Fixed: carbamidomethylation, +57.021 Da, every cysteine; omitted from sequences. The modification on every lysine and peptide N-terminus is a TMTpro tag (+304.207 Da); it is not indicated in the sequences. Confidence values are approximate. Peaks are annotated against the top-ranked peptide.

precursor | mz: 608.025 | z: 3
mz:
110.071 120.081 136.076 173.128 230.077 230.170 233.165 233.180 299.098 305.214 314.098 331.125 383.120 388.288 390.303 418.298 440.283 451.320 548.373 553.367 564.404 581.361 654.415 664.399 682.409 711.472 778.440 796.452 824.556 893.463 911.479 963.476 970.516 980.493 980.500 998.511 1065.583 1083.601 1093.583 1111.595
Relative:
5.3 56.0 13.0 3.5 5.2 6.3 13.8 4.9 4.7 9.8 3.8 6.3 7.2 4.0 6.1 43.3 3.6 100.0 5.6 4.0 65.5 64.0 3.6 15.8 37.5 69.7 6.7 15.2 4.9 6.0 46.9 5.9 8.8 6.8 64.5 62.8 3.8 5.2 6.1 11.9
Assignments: y1+ (451.320) | y2+ (564.404) | y3+ (711.472) | y4+ (824.556) | b1+ (418.298) | b2+ (581.361) | b3+ (682.409) | b4+ (796.452) | b5+ (911.479) | b6+ (998.511) | b7+ (1111.595) | b3-H2O+ (664.399) | b4-H2O+ (778.440) | b5-H2O+ (893.463) | b6-H2O+ (980.500) | b7-H2O+ (1093.583) | a1+ (390.303) | a2+ (553.367) | a3+ (654.415) | a6+ (970.516) | a7+ (1083.601) | int(ND) (230.077) | int(TND) (331.125) | Imm-F (120.081) | Imm-Y (136.076) | tag ion (305.214)
Rank 1: LYTNDSIFLK
Posterior probability: 99%
Modifications: only the fixed ones | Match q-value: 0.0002 | Source protein: LysM and putative peptidoglycan-binding domain-containing protein 1 (Lysmd1, Q5HZA4) | Protein positions: 70-79 | Neutral mass: 1821.053 Da

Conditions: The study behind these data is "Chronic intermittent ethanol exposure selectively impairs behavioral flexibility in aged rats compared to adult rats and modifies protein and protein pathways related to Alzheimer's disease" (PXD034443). The material is from Rattus norvegicus. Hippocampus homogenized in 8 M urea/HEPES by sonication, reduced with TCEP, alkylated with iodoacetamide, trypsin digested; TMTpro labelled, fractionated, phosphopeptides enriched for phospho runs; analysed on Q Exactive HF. The sample: material: hippocampus; time: aged (70 weeks old at start); tmt mix: ethanol gavage and water gavage rats; fraction: 14. The proteins had been digested by trypsin. The mass spectrometer used for acquisition was Q Exactive HF.